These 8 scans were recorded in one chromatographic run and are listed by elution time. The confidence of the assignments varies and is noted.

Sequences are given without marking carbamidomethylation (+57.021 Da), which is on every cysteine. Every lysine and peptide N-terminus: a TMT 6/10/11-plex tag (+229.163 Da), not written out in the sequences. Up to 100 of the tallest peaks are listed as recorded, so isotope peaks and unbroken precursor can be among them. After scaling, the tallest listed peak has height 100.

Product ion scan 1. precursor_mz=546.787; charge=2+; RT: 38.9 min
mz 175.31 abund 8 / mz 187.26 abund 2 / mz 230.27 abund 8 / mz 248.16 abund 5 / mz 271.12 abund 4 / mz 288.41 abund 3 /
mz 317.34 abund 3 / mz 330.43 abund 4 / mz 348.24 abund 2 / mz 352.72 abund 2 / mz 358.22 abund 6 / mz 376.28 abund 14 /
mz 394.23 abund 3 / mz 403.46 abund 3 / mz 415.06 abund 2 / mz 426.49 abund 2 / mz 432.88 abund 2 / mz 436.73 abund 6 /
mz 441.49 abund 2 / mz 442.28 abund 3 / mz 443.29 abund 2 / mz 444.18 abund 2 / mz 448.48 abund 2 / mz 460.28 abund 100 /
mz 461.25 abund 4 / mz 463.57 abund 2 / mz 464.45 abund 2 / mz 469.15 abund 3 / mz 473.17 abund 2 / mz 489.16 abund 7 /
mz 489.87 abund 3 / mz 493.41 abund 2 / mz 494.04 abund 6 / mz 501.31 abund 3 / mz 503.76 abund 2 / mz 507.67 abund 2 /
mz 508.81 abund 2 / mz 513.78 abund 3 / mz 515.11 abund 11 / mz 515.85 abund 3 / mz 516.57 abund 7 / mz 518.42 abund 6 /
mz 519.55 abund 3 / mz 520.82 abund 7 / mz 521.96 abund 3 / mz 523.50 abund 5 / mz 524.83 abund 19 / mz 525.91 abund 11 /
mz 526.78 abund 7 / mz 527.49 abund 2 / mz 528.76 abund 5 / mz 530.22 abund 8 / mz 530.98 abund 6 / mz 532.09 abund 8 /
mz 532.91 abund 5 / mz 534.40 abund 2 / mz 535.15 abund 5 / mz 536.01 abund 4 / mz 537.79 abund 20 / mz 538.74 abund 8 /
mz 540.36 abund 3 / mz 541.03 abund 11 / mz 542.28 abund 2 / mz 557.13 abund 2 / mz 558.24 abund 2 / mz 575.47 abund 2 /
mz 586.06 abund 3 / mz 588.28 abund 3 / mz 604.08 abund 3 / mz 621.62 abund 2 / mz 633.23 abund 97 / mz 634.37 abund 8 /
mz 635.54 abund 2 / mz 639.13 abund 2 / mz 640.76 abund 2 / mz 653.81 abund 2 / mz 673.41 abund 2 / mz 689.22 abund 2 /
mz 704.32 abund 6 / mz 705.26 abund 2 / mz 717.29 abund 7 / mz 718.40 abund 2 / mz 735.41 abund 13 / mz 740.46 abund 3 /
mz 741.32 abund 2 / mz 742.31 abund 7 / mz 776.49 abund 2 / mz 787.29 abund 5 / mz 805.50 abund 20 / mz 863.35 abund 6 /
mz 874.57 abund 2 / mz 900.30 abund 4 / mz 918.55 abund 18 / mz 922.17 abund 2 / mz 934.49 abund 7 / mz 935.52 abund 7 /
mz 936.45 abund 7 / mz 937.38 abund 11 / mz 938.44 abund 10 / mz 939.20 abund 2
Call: QCDATLR
Posterior probability: 0.45
Could also be: QCDATIR 0.45; something unlisted 0.10
The sequence fits with Ile and with Leu.
Peak identities under the best match: 175.31 [y1], 358.22 [b1], 460.28 [y4], 461.25 [y4 M+1], 501.31 [b2-17], 518.42 [b2], 537.79 [p-18^2], 633.23 [b3], 634.37 [b3 M+1], 704.32 [b4], 705.26 [b4 M+1], 735.41 [y6], 805.50 [b5], 918.55 [b6]

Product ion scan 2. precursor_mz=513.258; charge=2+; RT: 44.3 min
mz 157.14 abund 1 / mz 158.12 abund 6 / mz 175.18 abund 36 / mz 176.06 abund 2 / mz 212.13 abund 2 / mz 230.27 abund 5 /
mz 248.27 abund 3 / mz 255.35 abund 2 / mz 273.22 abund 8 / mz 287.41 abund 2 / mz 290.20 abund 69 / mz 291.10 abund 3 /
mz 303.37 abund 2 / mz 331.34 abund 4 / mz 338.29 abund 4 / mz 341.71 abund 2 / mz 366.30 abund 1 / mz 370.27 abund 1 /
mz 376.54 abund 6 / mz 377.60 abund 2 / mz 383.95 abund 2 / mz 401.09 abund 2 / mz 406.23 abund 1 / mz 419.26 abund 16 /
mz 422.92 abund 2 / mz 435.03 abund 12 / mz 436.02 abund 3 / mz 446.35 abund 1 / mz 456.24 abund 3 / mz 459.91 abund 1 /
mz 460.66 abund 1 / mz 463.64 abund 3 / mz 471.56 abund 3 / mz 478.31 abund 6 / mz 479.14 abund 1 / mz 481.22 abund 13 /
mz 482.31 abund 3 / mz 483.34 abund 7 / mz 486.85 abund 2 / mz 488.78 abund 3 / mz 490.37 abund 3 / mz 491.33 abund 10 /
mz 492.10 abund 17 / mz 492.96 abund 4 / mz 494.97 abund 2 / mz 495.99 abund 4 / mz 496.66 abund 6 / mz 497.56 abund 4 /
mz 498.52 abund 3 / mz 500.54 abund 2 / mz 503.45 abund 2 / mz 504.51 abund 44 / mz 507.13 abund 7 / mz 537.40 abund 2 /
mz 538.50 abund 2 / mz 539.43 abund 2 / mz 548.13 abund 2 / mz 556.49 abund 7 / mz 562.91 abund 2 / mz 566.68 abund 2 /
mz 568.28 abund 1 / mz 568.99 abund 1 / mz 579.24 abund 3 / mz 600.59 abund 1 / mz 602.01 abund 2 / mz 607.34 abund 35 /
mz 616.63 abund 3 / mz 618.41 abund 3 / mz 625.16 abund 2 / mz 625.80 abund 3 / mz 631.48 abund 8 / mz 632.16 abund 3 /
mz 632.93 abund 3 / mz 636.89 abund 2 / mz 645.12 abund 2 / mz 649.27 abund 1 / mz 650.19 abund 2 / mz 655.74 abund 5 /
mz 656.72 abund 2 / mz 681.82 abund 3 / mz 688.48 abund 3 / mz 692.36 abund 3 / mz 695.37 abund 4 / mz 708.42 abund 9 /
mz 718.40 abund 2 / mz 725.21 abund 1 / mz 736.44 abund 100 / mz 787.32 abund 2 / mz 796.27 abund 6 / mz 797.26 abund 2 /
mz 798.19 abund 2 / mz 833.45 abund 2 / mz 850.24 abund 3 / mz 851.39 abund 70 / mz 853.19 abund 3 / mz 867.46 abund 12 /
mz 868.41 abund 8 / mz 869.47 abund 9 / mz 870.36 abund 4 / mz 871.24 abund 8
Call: unknown

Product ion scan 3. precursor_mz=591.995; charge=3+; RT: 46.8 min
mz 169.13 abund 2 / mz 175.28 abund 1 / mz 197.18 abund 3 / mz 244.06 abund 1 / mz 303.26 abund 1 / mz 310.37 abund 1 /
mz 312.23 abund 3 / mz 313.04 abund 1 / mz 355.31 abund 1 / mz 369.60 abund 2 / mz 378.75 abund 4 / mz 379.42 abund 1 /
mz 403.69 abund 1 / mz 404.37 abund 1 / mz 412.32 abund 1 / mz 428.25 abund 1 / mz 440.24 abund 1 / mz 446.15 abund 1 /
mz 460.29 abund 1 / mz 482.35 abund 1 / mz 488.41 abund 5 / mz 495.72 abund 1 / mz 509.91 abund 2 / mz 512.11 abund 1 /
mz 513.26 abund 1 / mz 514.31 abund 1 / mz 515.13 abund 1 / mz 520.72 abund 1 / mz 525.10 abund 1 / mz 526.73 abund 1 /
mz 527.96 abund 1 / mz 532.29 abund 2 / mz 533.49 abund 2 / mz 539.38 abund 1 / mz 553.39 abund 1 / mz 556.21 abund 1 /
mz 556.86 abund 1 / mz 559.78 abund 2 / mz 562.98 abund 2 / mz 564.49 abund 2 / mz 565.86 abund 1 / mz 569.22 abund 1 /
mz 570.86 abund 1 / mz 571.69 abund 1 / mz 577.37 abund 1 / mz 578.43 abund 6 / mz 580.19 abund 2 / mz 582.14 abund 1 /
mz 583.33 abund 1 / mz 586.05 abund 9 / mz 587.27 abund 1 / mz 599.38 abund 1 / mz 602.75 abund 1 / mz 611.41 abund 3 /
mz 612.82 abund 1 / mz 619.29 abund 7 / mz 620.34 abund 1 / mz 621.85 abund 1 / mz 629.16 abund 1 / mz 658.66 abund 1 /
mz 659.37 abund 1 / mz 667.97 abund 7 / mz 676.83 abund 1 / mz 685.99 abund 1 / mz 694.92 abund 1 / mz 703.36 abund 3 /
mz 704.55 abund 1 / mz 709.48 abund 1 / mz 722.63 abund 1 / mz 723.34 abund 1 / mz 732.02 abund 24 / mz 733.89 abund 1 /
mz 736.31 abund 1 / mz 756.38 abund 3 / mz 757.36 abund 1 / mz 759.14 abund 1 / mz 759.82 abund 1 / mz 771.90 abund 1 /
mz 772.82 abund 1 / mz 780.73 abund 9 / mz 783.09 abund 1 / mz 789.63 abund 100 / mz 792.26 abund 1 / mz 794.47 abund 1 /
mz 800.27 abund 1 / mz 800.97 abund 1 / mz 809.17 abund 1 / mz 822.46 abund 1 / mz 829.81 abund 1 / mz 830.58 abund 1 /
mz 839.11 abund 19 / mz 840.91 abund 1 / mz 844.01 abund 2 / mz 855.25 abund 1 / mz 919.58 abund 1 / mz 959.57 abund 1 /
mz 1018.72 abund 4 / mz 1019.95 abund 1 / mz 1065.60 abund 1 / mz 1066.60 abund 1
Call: unidentified

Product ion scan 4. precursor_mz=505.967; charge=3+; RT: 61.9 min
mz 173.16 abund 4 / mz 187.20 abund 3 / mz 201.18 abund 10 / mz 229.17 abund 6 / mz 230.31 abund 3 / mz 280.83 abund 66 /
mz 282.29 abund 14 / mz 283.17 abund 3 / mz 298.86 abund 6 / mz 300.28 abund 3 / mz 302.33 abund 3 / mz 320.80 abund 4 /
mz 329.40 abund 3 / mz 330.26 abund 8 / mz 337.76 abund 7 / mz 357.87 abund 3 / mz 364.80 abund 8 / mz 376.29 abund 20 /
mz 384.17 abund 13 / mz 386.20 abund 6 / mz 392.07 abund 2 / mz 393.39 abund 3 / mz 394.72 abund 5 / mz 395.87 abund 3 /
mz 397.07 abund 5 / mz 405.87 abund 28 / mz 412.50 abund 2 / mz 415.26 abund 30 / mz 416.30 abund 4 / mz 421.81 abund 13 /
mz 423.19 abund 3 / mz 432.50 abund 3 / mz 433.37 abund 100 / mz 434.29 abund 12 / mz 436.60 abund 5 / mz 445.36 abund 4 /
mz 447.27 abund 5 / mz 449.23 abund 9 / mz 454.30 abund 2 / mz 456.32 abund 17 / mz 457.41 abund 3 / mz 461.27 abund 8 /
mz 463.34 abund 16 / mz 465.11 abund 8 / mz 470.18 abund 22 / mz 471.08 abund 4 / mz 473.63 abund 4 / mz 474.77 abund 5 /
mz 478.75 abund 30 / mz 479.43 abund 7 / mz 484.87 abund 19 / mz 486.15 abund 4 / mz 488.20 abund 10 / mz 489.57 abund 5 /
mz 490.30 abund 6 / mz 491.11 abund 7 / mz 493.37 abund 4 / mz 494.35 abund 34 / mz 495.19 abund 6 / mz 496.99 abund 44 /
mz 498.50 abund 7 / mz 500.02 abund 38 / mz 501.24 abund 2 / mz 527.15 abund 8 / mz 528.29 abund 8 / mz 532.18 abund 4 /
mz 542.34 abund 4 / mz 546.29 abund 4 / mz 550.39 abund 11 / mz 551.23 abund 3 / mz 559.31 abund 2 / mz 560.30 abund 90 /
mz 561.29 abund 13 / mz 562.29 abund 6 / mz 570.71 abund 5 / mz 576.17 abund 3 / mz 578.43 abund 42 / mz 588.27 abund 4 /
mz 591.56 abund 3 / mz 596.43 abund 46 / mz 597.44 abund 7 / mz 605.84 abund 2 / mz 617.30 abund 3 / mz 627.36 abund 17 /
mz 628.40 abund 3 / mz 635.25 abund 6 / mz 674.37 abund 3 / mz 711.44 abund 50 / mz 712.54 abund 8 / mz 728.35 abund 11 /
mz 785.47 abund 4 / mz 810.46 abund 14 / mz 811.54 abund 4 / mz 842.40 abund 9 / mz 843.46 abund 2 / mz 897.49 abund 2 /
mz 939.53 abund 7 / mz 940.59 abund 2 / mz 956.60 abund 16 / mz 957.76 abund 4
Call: VAQVTGGNPSK
Posterior probability: 0.98
Peak identities: 280.83 [y3^2], 364.80 [b5^2], 376.29 [y1], 384.17 [b6-18^2], 394.72 [y6^2], 421.81 [b7^2], 463.34 [y2], 478.75 [b8^2], 500.02 [p-18^3], 542.34 [y3-18], 560.30 [y3], 561.29 [y3 M+1], 627.36 [b4], 628.40 [b4 M+1], 674.37 [y4], 728.35 [b5], 785.47 [b6], 842.40 [b7], 843.46 [b7 M+1], 956.60 [b8], 957.76 [b8 M+1]

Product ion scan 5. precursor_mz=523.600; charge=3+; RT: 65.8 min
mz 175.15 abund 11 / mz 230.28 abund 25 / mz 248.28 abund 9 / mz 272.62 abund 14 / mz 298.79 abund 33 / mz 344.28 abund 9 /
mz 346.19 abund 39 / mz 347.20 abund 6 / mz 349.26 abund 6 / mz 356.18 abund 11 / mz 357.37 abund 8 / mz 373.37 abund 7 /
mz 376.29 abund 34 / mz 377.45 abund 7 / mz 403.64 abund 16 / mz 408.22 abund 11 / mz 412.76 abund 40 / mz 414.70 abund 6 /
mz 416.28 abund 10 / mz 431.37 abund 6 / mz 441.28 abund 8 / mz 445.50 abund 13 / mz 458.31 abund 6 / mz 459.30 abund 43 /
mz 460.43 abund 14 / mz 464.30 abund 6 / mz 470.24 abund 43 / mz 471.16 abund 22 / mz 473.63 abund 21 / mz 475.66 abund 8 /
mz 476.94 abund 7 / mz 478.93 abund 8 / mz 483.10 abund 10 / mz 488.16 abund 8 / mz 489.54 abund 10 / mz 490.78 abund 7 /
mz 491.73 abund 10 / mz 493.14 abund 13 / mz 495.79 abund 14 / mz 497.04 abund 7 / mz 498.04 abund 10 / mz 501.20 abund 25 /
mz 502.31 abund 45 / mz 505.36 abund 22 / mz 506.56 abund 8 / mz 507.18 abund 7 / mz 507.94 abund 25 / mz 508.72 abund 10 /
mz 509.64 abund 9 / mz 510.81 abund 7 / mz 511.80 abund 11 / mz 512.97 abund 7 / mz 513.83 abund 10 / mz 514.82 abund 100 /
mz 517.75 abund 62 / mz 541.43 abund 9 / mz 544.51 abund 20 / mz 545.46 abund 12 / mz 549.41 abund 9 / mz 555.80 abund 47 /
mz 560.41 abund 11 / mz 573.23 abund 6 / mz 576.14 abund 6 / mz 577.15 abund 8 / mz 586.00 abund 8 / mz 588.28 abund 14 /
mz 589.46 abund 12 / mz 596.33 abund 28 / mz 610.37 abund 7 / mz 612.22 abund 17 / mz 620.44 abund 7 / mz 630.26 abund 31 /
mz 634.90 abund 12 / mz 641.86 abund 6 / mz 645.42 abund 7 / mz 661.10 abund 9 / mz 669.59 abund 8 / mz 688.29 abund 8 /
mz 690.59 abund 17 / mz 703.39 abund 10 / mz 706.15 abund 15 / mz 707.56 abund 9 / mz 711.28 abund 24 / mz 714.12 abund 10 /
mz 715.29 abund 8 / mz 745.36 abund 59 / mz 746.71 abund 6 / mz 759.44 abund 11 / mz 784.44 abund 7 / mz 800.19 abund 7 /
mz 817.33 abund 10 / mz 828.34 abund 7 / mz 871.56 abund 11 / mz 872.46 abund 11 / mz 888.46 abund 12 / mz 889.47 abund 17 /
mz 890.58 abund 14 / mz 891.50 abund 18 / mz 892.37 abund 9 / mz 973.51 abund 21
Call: no confident match

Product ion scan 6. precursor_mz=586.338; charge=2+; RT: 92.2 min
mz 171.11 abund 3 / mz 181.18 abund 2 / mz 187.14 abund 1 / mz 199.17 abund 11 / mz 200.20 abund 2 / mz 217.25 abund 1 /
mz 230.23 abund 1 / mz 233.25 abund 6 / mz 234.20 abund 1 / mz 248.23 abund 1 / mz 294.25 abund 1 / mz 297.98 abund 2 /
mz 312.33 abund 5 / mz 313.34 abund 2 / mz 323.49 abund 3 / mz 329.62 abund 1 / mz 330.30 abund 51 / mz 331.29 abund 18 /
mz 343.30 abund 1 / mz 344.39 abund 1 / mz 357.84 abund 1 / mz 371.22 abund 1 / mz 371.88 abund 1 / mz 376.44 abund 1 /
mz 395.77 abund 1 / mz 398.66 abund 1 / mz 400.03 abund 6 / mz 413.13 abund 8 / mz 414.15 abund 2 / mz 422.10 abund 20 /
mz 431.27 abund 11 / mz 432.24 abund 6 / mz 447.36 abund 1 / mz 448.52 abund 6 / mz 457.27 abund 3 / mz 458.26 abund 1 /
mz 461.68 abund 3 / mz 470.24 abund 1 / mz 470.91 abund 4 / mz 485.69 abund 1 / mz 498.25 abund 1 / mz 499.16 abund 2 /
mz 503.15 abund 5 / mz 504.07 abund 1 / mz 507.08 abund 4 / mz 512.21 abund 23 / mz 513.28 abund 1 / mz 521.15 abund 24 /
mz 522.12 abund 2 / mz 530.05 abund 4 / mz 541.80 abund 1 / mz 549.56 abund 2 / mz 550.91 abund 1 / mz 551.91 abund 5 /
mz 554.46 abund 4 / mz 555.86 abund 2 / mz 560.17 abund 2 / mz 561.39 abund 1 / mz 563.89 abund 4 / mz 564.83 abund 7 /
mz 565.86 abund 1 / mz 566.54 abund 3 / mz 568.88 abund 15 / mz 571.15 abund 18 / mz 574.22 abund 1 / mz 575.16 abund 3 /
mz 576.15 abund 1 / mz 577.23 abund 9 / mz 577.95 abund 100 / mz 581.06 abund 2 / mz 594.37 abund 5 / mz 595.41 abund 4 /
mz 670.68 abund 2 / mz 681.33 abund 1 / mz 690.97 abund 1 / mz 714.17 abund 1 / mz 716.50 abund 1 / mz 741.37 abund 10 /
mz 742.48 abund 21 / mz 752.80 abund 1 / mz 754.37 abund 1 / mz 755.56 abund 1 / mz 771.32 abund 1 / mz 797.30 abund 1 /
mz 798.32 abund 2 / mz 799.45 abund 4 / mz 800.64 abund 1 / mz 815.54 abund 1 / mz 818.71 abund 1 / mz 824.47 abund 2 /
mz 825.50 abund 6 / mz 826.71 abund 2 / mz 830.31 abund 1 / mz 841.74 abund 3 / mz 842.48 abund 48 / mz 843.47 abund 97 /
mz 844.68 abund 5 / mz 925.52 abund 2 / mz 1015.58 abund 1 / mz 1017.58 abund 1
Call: INHFTPTI
Posterior probability: 0.90
Peak identities: 233.25 [y2], 312.33 [y3-18], 330.30 [y3], 422.10 [b5^2], 431.27 [y4], 457.27 [b2], 458.26 [b2 M+1], 521.15 [b7^2], 594.37 [b3], 741.37 [b4], 824.47 [b5-18], 825.50 [b5-17], 842.48 [b5]

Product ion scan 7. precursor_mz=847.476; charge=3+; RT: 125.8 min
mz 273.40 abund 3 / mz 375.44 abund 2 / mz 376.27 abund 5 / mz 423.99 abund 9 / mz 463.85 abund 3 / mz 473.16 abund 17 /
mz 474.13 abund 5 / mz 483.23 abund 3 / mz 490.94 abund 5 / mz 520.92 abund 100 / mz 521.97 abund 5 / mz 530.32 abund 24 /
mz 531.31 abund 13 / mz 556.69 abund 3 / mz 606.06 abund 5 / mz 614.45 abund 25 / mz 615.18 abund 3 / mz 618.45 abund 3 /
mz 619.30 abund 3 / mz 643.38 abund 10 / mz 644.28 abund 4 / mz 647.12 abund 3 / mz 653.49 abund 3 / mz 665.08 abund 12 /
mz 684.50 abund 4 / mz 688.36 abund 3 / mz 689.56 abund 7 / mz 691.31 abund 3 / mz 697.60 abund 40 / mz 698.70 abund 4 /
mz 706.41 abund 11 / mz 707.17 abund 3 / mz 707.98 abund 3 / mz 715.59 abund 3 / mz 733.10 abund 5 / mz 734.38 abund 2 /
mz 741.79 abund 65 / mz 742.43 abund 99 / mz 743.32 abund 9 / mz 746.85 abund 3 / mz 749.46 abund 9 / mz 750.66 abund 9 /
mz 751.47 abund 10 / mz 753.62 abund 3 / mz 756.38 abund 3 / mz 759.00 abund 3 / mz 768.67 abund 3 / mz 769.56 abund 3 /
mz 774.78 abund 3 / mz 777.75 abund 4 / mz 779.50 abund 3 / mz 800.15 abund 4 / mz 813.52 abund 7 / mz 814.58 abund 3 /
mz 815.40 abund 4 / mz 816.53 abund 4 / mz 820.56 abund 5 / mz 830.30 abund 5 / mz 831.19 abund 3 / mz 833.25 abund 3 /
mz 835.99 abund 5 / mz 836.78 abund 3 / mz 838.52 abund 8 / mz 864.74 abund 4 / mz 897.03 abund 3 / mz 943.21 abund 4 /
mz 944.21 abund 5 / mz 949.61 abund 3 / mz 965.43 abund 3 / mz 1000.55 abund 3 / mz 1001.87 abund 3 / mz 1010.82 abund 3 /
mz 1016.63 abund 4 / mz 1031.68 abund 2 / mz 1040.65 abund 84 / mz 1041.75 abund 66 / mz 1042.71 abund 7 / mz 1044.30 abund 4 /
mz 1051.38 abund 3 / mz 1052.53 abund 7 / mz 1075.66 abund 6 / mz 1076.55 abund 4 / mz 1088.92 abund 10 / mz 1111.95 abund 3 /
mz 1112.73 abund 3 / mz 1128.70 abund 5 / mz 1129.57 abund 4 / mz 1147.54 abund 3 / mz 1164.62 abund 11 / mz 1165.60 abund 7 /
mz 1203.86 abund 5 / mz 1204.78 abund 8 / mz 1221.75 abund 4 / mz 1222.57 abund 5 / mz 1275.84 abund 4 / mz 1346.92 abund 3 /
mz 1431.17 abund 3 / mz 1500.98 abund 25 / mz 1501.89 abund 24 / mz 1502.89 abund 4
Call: FAQLPDVQVTTAPPPPPPSPVR
Posterior probability: 0.55
Could also be: something unlisted 0.45
Peak identities: 423.99 [y8^2], 520.92 [y10^2], 614.45 [b9^2], 665.08 [b10^2], 689.56 [b4], 706.41 [b11-18^2], 741.79 [b12-18^2], 749.46 [y7], 820.56 [y16^2], 1000.55 [b7], 1040.65 [y10], 1041.75 [y10 M+1], 1128.70 [b8], 1129.57 [b8 M+1], 1500.98 [b12], 1501.89 [b12 M+1]

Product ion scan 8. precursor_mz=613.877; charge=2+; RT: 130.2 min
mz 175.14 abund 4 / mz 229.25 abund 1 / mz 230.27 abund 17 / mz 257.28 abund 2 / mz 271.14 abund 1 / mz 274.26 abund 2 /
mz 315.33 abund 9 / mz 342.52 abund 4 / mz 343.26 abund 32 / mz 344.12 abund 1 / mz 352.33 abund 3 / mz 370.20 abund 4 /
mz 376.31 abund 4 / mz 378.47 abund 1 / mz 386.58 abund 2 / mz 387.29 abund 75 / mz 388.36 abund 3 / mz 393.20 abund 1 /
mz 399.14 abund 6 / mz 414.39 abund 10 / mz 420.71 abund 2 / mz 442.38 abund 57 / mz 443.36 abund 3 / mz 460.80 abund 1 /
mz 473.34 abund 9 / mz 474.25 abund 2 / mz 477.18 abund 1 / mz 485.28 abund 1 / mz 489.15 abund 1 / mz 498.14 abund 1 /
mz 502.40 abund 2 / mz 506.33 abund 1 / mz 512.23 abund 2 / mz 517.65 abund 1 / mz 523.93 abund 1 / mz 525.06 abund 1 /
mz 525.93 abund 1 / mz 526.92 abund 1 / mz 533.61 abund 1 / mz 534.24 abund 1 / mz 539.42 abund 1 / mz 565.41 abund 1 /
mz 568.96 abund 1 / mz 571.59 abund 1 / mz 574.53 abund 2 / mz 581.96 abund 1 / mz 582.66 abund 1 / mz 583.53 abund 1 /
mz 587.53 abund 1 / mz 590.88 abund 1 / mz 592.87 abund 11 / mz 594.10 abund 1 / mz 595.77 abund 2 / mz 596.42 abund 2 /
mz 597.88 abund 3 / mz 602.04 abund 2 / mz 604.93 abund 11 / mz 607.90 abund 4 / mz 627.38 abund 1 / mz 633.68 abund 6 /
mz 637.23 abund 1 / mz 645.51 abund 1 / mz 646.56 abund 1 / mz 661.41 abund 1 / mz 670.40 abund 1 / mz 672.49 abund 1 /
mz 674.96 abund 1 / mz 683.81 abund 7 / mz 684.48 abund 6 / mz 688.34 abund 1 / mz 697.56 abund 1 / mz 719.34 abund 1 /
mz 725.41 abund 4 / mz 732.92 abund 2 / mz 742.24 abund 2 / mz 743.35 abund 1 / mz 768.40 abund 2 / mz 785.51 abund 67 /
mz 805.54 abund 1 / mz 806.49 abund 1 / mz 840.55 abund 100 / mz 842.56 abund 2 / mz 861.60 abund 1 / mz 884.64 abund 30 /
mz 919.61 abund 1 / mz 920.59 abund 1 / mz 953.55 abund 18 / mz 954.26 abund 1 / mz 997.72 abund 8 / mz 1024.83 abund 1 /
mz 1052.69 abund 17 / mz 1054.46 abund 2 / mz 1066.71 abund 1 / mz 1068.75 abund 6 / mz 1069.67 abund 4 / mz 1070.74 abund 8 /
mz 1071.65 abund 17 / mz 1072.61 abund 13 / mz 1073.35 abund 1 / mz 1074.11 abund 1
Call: LVPWDLVR
Posterior probability: 0.98
Peak identities: 175.14 [y1], 315.33 [a1], 343.26 [b1], 370.20 [y3-17], 387.29 [y3], 388.36 [y3 M+1], 414.39 [a2], 442.38 [b2], 443.36 [b2 M+1], 604.93 [p-18^2], 725.41 [b4], 768.40 [y6-17], 785.51 [y6], 840.55 [b5], 884.64 [y7], 953.55 [b6], 1052.69 [b7]

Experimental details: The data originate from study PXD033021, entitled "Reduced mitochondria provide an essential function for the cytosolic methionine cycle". This one is from Paratrimastix pyriformis. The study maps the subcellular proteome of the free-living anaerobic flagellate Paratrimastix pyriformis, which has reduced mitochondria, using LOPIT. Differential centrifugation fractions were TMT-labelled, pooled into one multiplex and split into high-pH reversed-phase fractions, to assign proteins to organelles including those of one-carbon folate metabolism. Conditions of this sample: material: cells; tmt channels: differential centrifugation subcellular fractions (LOPIT). Proteolytic enzyme: trypsin. Instrument and fragmentation method: Orbitrap Fusion, CID. Fragments were measured at unit resolution, so match them within 0.5 m/z.